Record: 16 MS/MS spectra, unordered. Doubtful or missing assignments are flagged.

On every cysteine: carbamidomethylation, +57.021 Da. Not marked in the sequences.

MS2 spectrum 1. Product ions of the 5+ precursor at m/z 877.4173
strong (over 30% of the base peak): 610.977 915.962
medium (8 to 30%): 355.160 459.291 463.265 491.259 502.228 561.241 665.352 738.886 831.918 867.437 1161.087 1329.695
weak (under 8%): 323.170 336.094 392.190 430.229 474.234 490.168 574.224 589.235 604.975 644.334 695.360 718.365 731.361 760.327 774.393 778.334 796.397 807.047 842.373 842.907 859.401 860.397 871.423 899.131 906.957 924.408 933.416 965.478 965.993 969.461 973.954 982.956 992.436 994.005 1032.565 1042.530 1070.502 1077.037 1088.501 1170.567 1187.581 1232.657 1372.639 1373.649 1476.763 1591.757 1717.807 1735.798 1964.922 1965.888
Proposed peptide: unknown

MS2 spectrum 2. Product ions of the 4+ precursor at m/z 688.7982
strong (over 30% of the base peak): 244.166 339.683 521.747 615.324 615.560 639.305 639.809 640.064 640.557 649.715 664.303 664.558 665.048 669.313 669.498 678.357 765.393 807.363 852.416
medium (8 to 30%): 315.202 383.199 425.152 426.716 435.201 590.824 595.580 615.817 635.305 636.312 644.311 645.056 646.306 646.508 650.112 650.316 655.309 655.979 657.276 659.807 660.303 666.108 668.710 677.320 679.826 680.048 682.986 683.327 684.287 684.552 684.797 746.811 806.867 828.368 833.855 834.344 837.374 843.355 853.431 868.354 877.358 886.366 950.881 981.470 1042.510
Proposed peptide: no reliable match

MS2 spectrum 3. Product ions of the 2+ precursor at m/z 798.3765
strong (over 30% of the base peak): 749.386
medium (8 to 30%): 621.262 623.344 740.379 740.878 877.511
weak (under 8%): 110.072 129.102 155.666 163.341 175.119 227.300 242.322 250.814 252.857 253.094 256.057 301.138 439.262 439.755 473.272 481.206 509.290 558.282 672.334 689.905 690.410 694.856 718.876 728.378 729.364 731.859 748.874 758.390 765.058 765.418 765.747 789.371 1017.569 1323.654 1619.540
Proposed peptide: no reliable match

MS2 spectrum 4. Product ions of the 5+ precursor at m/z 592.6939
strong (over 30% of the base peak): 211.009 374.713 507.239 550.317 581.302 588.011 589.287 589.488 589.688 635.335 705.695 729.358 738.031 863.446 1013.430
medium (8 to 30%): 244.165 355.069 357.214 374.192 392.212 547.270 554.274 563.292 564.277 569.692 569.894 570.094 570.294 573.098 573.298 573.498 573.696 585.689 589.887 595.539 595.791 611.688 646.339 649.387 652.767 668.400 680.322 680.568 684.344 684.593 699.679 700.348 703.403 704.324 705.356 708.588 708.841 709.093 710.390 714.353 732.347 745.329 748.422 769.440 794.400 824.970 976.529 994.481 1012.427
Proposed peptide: unidentified

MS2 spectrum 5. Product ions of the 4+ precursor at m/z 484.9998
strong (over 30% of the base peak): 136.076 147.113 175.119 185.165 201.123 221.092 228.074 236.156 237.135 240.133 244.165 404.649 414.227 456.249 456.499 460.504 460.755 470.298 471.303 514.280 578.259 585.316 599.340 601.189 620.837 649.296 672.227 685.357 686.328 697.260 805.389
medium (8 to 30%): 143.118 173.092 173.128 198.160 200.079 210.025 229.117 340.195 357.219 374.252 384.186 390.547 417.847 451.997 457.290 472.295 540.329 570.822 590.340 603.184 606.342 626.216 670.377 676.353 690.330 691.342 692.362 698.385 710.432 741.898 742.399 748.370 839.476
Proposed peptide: KEVIEASDKEGLS[Phospho]PAKR, high, 99%
Monoisotopic mass: 1935.9667 Da
Bond coverage: 6 of 16
From protein: Serine/threonine-protein kinase PRP4 homolog (Prp4k, Q61136)
Organism: Mus musculus
What each peak is: 175.119 -> y1, 374.252 -> y3, 471.303 -> y4, 236.156 -> y4^2, 470.298 -> b4, 599.340 -> b5, 670.377 -> b6, 540.329 -> y5-H3PO4, 710.432 -> y7-H3PO4, 839.476 -> y8-H3PO4, 585.316 -> y11-H3PO4^2, 620.837 -> y12-H3PO4^2, 685.357 -> y13-H3PO4^2, 741.898 -> y14-H3PO4^2, 240.133 -> b2-H2O, 460.504 -> prec-H3PO4^4, 460.755 -> prec-H3PO4^4+i, 742.399 -> y14-H3PO4^2+i

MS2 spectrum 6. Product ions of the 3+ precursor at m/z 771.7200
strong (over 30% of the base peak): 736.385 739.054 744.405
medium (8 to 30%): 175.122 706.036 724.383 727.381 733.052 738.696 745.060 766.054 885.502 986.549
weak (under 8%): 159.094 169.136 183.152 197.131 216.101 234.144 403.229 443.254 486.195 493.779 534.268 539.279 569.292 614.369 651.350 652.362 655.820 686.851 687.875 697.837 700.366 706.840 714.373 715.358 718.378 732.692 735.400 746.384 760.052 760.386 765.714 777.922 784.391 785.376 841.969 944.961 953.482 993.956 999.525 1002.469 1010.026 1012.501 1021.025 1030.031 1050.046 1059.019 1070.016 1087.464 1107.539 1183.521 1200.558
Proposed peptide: VPLSAYDRVSGRTS[Phospho]PLMLDR, fairly high, 95%
Monoisotopic mass: 2312.1348 Da
Bond coverage: 10 of 19
From protein: Serine/arginine repetitive matrix protein 2 (Srrm2, Q8BTI8)
Organism: Mus musculus
What each peak is: 175.122 -> y1, 403.229 -> y3, 534.268 -> y4, 744.405 -> y6, 784.391 -> y13^2, 1002.469 -> y17^2, 1059.019 -> y18^2, 1107.539 -> y19^2, 738.696 -> y19^3, 197.131 -> b2, 651.350 -> b12^2, 785.376 -> b14^2, 1012.501 -> b18^2, 1070.016 -> b19^2, 727.381 -> y6-NH3, 735.400 -> y13-H3PO4^2, 953.482 -> y17-H3PO4^2, 993.956 -> y17-NH3^2, 1010.026 -> y18-H3PO4^2, 736.385 -> b14-H3PO4^2, 1021.025 -> b19-H3PO4^2, 169.136 -> a2, 739.054 -> prec-H3PO4^3, 765.714 -> prec-H2O^3, 766.054 -> prec-H2O^3+i

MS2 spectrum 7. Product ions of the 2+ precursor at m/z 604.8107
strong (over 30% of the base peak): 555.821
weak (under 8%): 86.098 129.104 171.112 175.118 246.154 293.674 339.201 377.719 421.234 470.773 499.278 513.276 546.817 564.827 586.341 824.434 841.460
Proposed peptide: LGVSVS[Phospho]PSRAR, fairly high, 90%; alternatively LGVS[Phospho]VSPSRAR, very low, 5%
Monoisotopic mass: 1207.6074 Da
Bond coverage: 4 of 10
From protein: Zinc finger CCCH domain-containing protein 18 (Zc3h18, Q0P678)
Organism: Mus musculus
What each peak is (best match): 175.118 -> y1, 246.154 -> y2, 586.341 -> y5, 293.674 -> y5^2, 171.112 -> b2, 377.719 -> y7-H3PO4^2, 841.460 -> y8-H3PO4, 421.234 -> y8-H3PO4^2, 470.773 -> y9-H3PO4^2, 499.278 -> y10-H3PO4^2, 339.201 -> b4-H2O, 555.821 -> prec-H3PO4^2

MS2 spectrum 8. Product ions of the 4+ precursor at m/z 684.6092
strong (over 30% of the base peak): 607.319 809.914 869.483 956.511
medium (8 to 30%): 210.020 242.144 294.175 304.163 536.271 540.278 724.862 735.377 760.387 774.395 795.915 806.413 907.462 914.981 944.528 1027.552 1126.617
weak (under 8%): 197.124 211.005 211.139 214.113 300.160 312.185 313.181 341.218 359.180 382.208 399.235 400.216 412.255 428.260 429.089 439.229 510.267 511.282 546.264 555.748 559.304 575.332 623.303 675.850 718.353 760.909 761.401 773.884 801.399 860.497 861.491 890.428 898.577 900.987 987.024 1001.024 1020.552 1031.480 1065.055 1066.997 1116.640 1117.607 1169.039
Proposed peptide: S[Phospho]PLRRSPPRASYVAPLTAQPATYR, very low, 35%; alternatively SPLRRS[Phospho]PPRASYVAPLTAQPATYR, very low, 35%; alternatively SPLRRSPPRAS[Phospho]YVAPLTAQPATYR, very low, 15%
From protein: RNA-binding protein 14 (Rbm14, Q8C2Q3)
Organism: Mus musculus
What each peak is (best match): 439.229 -> y3, 510.267 -> y4, 607.319 -> y5, 304.163 -> y5^2, 735.377 -> y6, 806.413 -> y7, 907.462 -> y8, 1020.552 -> y9, 1117.607 -> y10, 559.304 -> y10^2, 400.216 -> b10^3, 724.862 -> b12^2, 774.395 -> b13^2, 809.914 -> b14^2, 540.278 -> b14^3, 914.981 -> b16^2, 1001.024 -> b18^2, 1065.055 -> b19^2, 718.353 -> y6-NH3, 890.428 -> y8-NH3, 795.915 -> y15-H2O^2, 801.399 -> b14-NH3^2, 511.282 -> int PLTAQ

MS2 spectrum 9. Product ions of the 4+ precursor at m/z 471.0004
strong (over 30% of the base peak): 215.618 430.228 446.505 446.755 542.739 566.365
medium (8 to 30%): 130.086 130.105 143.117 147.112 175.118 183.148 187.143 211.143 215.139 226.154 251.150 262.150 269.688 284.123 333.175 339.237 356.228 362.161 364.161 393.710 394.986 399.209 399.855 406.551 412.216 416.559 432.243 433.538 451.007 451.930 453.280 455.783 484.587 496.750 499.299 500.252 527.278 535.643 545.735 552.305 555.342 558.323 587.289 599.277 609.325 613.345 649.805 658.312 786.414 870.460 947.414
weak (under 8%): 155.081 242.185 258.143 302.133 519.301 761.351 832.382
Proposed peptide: GGIKPIPKHS[Phospho]PMKPGEK, high, 99%
Monoisotopic mass: 1879.9743 Da
Bond coverage: 9 of 16
From protein: DNA ligase 3 (Lig3, P97386)
Organism: Mus musculus
What each peak is: 147.112 -> y1, 333.175 -> y3, 430.228 -> y4, 215.618 -> y4^2, 558.323 -> y5, 786.414 -> y7, 393.710 -> y7^2, 545.735 -> y9^2, 364.161 -> y9^3, 658.312 -> y11^2, 356.228 -> b4, 453.280 -> b5, 566.365 -> b6, 484.587 -> b13^3, 130.086 -> y1-NH3, 258.143 -> y2-H2O, 412.216 -> y4-H2O, 496.750 -> y9-H3PO4^2, 609.325 -> y11-H3PO4^2, 649.805 -> y11-NH3^2, 455.783 -> b9-H2O^2, 499.299 -> b10-H3PO4^2, 613.345 -> b12-H3PO4^2, 446.505 -> prec-H3PO4^4, 155.081 -> int PG, 183.148 -> int PI-CO, 211.143 -> int PI, 226.154 -> int KP, 242.185 -> int IK, 284.123 -> int PGE, 339.237 -> int IKP, 446.755 -> prec-H3PO4^4+i

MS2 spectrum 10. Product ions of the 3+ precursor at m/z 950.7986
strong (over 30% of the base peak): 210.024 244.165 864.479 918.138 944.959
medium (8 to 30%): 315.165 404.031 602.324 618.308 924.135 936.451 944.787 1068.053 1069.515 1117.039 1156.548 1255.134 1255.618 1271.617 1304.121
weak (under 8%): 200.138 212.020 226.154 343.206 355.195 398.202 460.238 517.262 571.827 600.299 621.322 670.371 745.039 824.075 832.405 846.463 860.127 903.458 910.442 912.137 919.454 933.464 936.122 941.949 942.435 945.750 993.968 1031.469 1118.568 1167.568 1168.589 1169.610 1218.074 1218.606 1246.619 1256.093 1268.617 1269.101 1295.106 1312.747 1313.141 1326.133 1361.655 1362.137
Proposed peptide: KADTTTPTTSAITASRSES[Phospho]PPPLSEPK, fairly high, 90%
Monoisotopic mass: 2849.3696 Da
Bond coverage: 11 of 26
From protein: Bromodomain-containing protein 3 (Brd3, Q8K2F0)
Organism: Mus musculus
What each peak is: 244.165 -> y2, 460.238 -> y4, 670.371 -> y6, 864.479 -> y8, 1031.469 -> y9, 1117.039 -> y21^2, 1167.568 -> y22^2, 1218.074 -> y23^2, 1268.617 -> y24^2, 1326.133 -> y25^2, 1361.655 -> y26^2, 200.138 -> b2, 315.165 -> b3, 517.262 -> b5, 618.308 -> b6, 910.442 -> b18^2, 993.968 -> b19^2, 1304.121 -> b25^2, 226.154 -> y2-H2O, 355.195 -> y3-H2O, 846.463 -> y8-H2O, 1068.053 -> y21-H3PO4^2, 1118.568 -> y22-H3PO4^2, 398.202 -> b4-H2O, 600.299 -> b6-H2O, 1271.617 -> b13-H2O, 944.959 -> b19-H3PO4^2, 1255.134 -> b25-H3PO4^2, 1295.106 -> b25-H2O^2, 918.138 -> prec-H3PO4^3, 944.787 -> prec-H2O^3, 621.322 -> int PPPLSE, 1255.618 -> b25-H3PO4^2+i, 1269.101 -> y24^2+i, 1362.137 -> y26^2+i

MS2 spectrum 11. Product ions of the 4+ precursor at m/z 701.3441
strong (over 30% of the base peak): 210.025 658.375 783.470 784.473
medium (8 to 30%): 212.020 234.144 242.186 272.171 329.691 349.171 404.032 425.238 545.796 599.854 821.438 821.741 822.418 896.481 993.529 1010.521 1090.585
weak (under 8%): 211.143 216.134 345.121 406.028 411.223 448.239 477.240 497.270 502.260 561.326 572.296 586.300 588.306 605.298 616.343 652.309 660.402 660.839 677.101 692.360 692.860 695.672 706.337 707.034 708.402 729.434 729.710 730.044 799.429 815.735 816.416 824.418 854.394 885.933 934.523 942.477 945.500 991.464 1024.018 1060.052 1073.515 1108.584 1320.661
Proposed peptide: unidentified

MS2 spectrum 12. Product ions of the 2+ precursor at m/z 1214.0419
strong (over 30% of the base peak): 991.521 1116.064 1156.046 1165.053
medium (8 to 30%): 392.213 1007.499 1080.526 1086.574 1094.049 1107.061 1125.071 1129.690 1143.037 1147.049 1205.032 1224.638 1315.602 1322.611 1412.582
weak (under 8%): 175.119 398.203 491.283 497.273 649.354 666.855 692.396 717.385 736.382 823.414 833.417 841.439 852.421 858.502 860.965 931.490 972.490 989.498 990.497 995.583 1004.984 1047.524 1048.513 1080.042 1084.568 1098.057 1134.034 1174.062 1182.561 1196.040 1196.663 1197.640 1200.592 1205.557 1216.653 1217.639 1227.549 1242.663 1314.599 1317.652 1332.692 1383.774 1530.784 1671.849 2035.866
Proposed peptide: S[Phospho]IQSVKTSRDAS[Phospho]PSSSSAVASSK, medium, 80%; alternatively SIQS[Phospho]VKTSRDAS[Phospho]PSSSSAVASSK, very low, 10%; alternatively SIQSVKTS[Phospho]RDAS[Phospho]PSSSSAVASSK, very low, 5%
From protein: Periphilin-1 (Pphln1, Q8K2H1)
Organism: Mus musculus
What each peak is (best match): 392.213 -> y4, 491.283 -> y5, 649.354 -> y7, 736.382 -> y8, 823.414 -> y9, 1007.499 -> y11, 1182.561 -> b10, 2035.866 -> b19, 989.498 -> y11-H2O, 398.203 -> b4-H3PO4, 497.273 -> b5-H3PO4, 1084.568 -> b10-H3PO4, 1322.611 -> b12-H3PO4, 1165.053 -> prec-H3PO4^2, 1205.032 -> prec-H2O^2, 990.497 -> y11-H2O+i

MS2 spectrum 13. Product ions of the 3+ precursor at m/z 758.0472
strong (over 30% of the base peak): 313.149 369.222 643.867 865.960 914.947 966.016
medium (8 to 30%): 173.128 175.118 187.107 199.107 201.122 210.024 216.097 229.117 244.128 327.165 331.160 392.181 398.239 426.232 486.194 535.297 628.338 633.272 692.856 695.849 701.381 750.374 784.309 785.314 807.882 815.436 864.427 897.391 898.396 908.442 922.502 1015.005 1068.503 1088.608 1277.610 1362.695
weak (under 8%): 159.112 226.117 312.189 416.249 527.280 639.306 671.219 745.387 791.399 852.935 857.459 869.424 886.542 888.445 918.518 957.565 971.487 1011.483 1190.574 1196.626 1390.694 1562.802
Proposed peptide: SGVSITIDDPVRTAQVPS[Phospho]PPR, high, 99%
Monoisotopic mass: 2271.1260 Da
Bond coverage: 10 of 20
From protein: Apoptotic chromatin condensation inducer in the nucleus (Acin1, Q9JIX8)
Organism: Mus musculus
What each peak is: 175.118 -> y1, 369.222 -> y3, 633.272 -> y5, 692.856 -> y12^2, 750.374 -> y13^2, 807.882 -> y14^2, 864.427 -> y15^2, 914.947 -> y16^2, 971.487 -> y17^2, 1015.005 -> y18^2, 244.128 -> b3, 331.160 -> b4, 535.297 -> y5-H3PO4, 643.867 -> y12-H3PO4^2, 701.381 -> y13-H3PO4^2, 815.436 -> y15-H3PO4^2, 865.960 -> y16-H3PO4^2, 922.502 -> y17-H3PO4^2, 966.016 -> y18-H3PO4^2, 226.117 -> b3-H2O, 313.149 -> b4-H2O, 426.232 -> b5-H2O, 527.280 -> b6-H2O, 159.112 -> int VS-CO, 173.128 -> int SI-CO, 187.107 -> int VS, 201.122 -> int SI, 229.117 -> int ID

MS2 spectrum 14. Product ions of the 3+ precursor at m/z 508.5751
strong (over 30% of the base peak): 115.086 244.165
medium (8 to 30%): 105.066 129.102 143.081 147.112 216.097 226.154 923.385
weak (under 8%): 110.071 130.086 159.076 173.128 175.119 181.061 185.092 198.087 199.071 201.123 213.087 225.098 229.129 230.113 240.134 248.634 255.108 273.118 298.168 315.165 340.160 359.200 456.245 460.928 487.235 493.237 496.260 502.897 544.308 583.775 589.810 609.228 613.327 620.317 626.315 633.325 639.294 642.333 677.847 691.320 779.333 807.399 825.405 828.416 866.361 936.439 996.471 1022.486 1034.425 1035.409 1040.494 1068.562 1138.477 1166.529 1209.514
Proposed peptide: AASQGSGLKTS[Phospho]PDPK, fairly high, 85%; alternatively AASQGSGLKT[Phospho]SPDPK, very low, 10%
Monoisotopic mass: 1522.7029 Da
Bond coverage: 7 of 14
From protein: Lysine-rich nucleolar protein 1 (Knop1, Q9Z2Q2)
Organism: Mus musculus
What each peak is (best match): 147.112 -> y1, 244.165 -> y2, 456.245 -> y4, 1022.486 -> y9, 583.775 -> y11^2, 691.320 -> y13^2, 143.081 -> b2, 230.113 -> b3, 129.102 -> y1-H2O, 130.086 -> y1-NH3, 226.154 -> y2-H2O, 626.315 -> y6-H3PO4, 1068.562 -> y11-H3PO4, 639.294 -> y12-NH3^2, 642.333 -> y13-H3PO4^2, 677.847 -> y14-H3PO4^2, 340.160 -> b4-H2O, 115.086 -> a2, 502.897 -> prec-NH3^3, 159.076 -> int AS, 185.092 -> int PD-CO, 198.087 -> int SQ-H2O, 213.087 -> int PD, 216.097 -> int SQ, 255.108 -> int SQG-H2O, 273.118 -> int SQG, 315.165 -> int GSGL

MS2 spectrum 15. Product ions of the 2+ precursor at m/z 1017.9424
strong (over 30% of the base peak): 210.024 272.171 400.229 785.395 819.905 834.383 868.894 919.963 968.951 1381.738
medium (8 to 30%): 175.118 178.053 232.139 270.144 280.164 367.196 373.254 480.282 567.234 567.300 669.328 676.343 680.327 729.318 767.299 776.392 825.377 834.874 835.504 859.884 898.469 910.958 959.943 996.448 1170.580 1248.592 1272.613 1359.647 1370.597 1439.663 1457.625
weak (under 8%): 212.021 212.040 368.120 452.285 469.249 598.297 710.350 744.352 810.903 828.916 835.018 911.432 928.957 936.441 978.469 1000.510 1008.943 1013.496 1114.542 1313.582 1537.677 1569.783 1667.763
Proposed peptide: SLS[Phospho]PLSGTTDTKAES[Phospho]PAGR, fairly high, 85%; alternatively S[Phospho]LSPLSGTTDTKAES[Phospho]PAGR, very low, 10%
Monoisotopic mass: 2033.8708 Da
Bond coverage: 10 of 18
From protein: Apoptotic chromatin condensation inducer in the nucleus (Acin1, Q9JIX8)
Organism: Mus musculus
What each peak is (best match): 175.118 -> y1, 232.139 -> y2, 400.229 -> y4, 567.234 -> y5, 767.299 -> y7, 996.448 -> y9, 1313.582 -> y12, 1370.597 -> y13, 1457.625 -> y14, 729.318 -> y14^2, 1667.763 -> y16, 834.383 -> y16^2, 368.120 -> b3, 469.249 -> y5-H3PO4, 598.297 -> y6-H3PO4, 669.328 -> y7-H3PO4, 898.469 -> y9-H3PO4, 1013.496 -> y10-H3PO4, 1114.542 -> y11-H3PO4, 1272.613 -> y13-H3PO4, 1359.647 -> y14-H3PO4, 680.327 -> y14-H3PO4^2, 1569.783 -> y16-H3PO4, 785.395 -> y16-H3PO4^2, 825.377 -> y16-H2O^2, 868.894 -> y17-H3PO4^2, 270.144 -> b3-H3PO4, 367.196 -> b4-H3PO4, 480.282 -> b5-H3PO4, 1170.580 -> b12-H3PO4, 1537.677 -> b15-H3PO4, 968.951 -> prec-H3PO4^2, 1008.943 -> prec-H2O^2, 834.874 -> y16^2+i

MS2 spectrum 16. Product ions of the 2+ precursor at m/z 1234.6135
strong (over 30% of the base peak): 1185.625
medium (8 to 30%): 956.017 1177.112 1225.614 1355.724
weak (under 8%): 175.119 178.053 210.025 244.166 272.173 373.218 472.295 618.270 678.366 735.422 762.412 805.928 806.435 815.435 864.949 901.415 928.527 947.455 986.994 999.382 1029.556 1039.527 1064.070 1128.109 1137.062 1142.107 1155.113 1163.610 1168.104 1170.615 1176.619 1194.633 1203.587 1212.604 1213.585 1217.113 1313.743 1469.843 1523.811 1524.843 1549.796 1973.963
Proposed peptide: DKFS[Phospho]PTQDRPESSTVLKVTPR, fairly high, 95%
Monoisotopic mass: 2467.2108 Da
Bond coverage: 9 of 20
From protein: Serine/arginine repetitive matrix protein 2 (Srrm2, Q8BTI8)
Organism: Mus musculus
What each peak is: 175.119 -> y1, 272.173 -> y2, 373.218 -> y3, 472.295 -> y4, 1313.743 -> y12, 1469.843 -> y13, 735.422 -> y13^2, 956.017 -> y17^2, 1039.527 -> y18^2, 1177.112 -> y20^2, 999.382 -> b8, 1064.070 -> y19-H3PO4^2, 1128.109 -> y20-H3PO4^2, 1168.104 -> y20-H2O^2, 901.415 -> b8-H3PO4, 618.270 -> b10-NH3^2, 1185.625 -> prec-H3PO4^2, 1225.614 -> prec-H2O^2

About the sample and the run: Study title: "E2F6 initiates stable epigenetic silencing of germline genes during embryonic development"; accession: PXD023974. Origin (species): Mus musculus. Source instrument: Q Exactive Plus.